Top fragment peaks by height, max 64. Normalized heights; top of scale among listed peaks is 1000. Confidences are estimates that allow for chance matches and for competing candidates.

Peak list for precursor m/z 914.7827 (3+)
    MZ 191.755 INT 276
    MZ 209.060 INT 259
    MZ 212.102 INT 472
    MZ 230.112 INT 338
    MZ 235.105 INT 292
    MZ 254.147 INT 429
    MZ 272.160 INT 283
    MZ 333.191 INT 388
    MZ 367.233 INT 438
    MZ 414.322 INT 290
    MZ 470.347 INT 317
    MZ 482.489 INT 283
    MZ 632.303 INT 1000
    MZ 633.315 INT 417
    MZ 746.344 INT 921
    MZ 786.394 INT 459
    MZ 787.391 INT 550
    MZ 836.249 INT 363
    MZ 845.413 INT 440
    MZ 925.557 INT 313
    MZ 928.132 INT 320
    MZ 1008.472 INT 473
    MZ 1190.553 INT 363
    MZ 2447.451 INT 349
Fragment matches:
| m/z | ion |
|---|---|
| 333.191 | y2 +WK |
| 632.303 | y5 +PSD |
| 746.344 | y6 +N |
| 845.413 | y7 +V |
| 1008.472 | y8 +Y |
| 272.160 | b3 +GLT |
| 1190.553 | y10-NH3 |
| 254.147 | b3-H2O |
| 367.233 | b4-H2O |
| 212.102 | int(NP) |
| 230.112 | int(TQ) |
| 235.105 | int(AY) |
Leading candidate: GLTLLTQGTAYDVTTQAYVNPSDWK
Probability: 90%
Could also be: none
Modifications: none
Molecular formula: C123H188N30O41
Matched intensity: 58%
Organism: Nitrospira moscoviensis
Stretches of unproven order: G1-T3, L4-A17, P21-D23, W24-K25

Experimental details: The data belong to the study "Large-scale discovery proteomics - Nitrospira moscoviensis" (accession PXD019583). The sample comes from Nitrospira moscoviensis. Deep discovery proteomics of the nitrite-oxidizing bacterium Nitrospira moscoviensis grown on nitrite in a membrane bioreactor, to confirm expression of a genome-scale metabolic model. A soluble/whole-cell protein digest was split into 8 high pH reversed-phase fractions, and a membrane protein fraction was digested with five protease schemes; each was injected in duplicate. Digestion protease: trypsin. Mass spectrometer: Q Exactive.